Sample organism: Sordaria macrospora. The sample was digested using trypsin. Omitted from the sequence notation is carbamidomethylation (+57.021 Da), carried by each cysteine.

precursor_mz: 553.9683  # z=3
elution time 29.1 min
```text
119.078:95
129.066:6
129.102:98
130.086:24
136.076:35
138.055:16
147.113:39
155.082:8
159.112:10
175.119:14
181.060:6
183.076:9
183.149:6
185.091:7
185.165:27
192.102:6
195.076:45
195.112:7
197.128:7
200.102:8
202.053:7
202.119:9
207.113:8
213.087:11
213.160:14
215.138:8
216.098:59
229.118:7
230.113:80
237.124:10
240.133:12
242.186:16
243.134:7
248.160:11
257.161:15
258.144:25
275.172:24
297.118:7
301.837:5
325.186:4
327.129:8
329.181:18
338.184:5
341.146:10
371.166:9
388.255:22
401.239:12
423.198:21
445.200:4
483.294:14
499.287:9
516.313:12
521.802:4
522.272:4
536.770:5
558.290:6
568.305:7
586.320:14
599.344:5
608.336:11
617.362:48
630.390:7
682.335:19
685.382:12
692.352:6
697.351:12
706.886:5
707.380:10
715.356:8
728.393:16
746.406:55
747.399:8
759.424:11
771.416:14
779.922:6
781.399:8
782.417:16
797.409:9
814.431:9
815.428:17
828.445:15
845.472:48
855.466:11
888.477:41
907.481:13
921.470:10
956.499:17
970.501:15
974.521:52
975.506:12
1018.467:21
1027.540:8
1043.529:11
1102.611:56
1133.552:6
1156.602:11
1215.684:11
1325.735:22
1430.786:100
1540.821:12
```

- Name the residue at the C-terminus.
  Lysine, i.e. K.

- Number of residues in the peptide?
  Number of residues: 14.

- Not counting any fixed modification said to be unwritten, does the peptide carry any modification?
  The answer is no.

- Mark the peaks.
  [(129.102, "y1-H2O"), (130.086, "y1-NH3"), (147.113, "y1"), (202.119, "a2"), (213.087, "b2-NH3"), (216.098, "int(QS)"), (229.118, "int(EV)"), (230.113, "b2"), (242.186, "int(LK)"), (257.161, "y2-H2O"), (258.144, "y2-NH3"), (275.172, "y2"), (329.181, "int(SQL)"), (388.255, "y3"), (445.200, "b4"), (499.287, "y4-NH3"), (516.313, "y4"), (522.272, "b9^2+"), (558.290, "b5"), (599.344, "y5-H2O"), (617.362, "y5"), (706.886, "y12-H2O^2+"), (707.380, "y12-NH3^2+"), (728.393, "y6-H2O"), (746.406, "y6"), (771.416, "y13-NH3^2+"), (779.922, "y13^2+"), (797.409, "b7-H2O"), (815.428, "b7"), (828.445, "y7-NH3"), (845.472, "y7"), (956.499, "y8-H2O"), (974.521, "y8"), (1043.529, "b9"), (1102.611, "y9"), (1215.684, "y10"), (1325.735, "y11-H2O"), (1430.786, "y12"), (1540.821, "y13-H2O")]

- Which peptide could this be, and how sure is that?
  TQSQLKEVETQLQK, probability 0.99